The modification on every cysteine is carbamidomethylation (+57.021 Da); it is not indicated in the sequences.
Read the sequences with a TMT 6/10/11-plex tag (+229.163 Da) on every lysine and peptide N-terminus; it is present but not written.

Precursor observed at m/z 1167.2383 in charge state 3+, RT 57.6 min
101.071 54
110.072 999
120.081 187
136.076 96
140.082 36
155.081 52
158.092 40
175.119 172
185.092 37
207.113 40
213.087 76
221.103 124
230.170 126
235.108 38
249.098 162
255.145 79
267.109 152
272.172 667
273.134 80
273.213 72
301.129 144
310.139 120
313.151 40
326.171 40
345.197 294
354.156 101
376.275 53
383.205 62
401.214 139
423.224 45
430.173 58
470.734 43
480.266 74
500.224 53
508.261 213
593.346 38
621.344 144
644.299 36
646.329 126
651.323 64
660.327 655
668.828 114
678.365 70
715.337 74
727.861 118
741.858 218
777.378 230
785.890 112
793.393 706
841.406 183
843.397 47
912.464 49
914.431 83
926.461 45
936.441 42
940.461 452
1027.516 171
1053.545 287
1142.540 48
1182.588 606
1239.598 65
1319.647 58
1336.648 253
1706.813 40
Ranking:
- DYLGDFIEHYAQLGPSQPPDLAQAQDEPR (99%)
Formula: C153[13C]4H232N39[15N]O51
Calculated monoisotopic mass: 3498.6895 Da
Matched intensity: 91%
Species: Mus musculus
Measured neutral mass: 3498.693 Da
Assignments:
m/z 101.07: Imm-Q
m/z 110.07: Imm-H
m/z 120.08: Imm-F
m/z 136.08: Imm-Y
m/z 155.08: internal GP
m/z 158.09: y1-NH3
m/z 175.12: y1
m/z 185.09: internal PS
m/z 207.11: internal YA-CO
m/z 213.09: internal PD
m/z 230.17: cleaved tag
m/z 235.11: internal YA
m/z 249.10: internal EH-H2O
m/z 255.15: y2-NH3
m/z 267.11: internal EH
m/z 272.17: y2
m/z 273.13: internal HY-CO
m/z 301.13: internal HY
m/z 310.14: internal PPD
m/z 313.15: internal PSQ
m/z 326.17: internal PDL
m/z 345.20: b1
m/z 383.21: y3-H2O
m/z 401.21: y3
m/z 423.22: internal PPDL
m/z 430.17: internal EHY
m/z 480.27: a2
m/z 500.22: internal HYAQ
m/z 508.26: b2
m/z 593.35: a3
m/z 621.34: b3
m/z 644.30: y5
m/z 651.32: b9-H2O^2+
m/z 660.33: b9^2+
m/z 668.83: y12^2+
m/z 678.37: b4
m/z 715.34: y6
m/z 741.86: b10^2+
m/z 777.38: b11^2+
m/z 793.39: b5
m/z 841.41: b12^2+
m/z 843.40: y7
m/z 912.46: a6
m/z 914.43: y8
m/z 926.46: b14^2+
m/z 940.46: b6
m/z 1027.52: y9
m/z 1053.55: b7
m/z 1142.54: y10
m/z 1182.59: b8
m/z 1239.60: y11
m/z 1319.65: b9
m/z 1336.65: y12

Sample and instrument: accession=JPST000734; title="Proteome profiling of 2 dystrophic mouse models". The origin of the sample is Mus musculus. Conditions of this sample: strain: C57BL/6 background; material: tibialis anterior muscle; health: mixed: healthy and Duchenne muscular dystrophy models; multiplexed genotypes: wild type, mdx, mdx52 (3 mice each); fraction: IEF fraction 08. Proteins were proteolysed with trypsin. Instrument: Q Exactive (fragmentation by HCD).